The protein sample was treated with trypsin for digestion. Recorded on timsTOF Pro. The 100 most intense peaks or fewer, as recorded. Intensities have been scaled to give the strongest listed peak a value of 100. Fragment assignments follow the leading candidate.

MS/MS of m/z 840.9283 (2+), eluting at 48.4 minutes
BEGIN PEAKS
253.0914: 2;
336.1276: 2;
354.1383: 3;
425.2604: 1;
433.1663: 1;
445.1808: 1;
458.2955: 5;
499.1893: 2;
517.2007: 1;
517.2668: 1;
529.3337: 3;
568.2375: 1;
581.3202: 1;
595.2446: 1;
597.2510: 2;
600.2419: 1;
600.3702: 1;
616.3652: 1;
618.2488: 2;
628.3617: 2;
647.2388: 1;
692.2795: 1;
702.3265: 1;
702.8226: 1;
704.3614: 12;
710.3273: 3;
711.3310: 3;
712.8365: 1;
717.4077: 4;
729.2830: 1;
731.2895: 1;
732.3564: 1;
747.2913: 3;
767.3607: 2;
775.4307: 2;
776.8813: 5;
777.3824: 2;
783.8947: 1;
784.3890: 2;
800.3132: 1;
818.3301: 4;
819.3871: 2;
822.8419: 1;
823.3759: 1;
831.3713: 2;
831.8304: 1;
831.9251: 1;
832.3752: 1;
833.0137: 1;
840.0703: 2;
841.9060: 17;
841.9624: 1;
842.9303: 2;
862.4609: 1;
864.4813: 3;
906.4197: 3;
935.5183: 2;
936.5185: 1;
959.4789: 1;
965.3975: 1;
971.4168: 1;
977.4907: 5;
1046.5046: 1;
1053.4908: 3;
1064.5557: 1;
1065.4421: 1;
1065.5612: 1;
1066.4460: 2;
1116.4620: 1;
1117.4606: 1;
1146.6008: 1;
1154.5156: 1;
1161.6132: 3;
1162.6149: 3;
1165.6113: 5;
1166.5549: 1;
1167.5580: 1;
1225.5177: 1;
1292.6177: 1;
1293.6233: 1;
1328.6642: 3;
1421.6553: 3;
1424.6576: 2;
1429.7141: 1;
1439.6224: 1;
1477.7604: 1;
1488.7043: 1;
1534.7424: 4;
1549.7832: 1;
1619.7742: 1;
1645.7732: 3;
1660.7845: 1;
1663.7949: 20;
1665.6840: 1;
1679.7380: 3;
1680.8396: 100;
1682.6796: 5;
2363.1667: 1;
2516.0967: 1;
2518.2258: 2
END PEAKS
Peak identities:
704.3614	y6
819.3871	y7 +D
906.4197	y8 +S
1053.4908	y9 +F
1424.6576	y12 +EEL
712.8365	y12^2
776.8813	y13^2 +K
628.3617	b5
775.4307	b6 +F
862.4609	b7 +S
977.4907	b8 +D
1292.6177	b11 +PMS
1421.6553	b12 +E
1534.7424	b13 +I
959.4789	b8-H2O
702.3265	b12-H2O^2
600.3702	a5
831.9251	p-H2O^2
1680.8396	p
702.8226	b12-H2O^2 13C
777.3824	y13^2 13C
1293.6233	b11 13C
Top hit: KKEELFSDPMSEIK
Probability: 0.99
Next best: none found
Modifications: none; Calculated mass: 1679.8440 Da; Explained intensity: 48%; Cleavages seen: 9 of 13; Residues whose order the peaks leave open: E3-L5, P9-S11
Likely co-fragmented peptide: DHTYTEAFTSAPTIK (2+, m/z 841.41): b2 253.0914, b3 354.1383, y4 458.2955, b4 517.2007, y5 529.3337, y6 616.3652, b5 618.2488, y7 717.4077, b6 747.2913, b7 818.3301, y8 864.4813, y9 935.5183, b8 965.3975, y10 1064.5557, b9 1066.4460, y11 1165.6113, y12 1328.6642, y13 1429.7141